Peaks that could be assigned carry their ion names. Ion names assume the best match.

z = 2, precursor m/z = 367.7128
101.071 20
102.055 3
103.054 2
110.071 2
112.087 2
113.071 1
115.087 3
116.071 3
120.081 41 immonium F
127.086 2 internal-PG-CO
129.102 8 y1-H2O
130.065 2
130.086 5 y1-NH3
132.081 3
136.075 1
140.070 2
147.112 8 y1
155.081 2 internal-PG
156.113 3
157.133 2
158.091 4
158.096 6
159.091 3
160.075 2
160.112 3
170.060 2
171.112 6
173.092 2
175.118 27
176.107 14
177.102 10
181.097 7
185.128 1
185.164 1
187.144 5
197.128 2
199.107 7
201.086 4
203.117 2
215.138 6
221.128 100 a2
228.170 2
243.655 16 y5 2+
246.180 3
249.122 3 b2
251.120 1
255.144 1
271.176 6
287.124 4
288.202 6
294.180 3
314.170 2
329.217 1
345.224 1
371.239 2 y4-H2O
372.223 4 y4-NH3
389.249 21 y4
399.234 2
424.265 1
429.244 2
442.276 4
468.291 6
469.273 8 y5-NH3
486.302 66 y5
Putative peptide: TFPGGKK [likely, 70%]
Precursor neutral mass: 733.411 Da

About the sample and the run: The protease here was trypsin.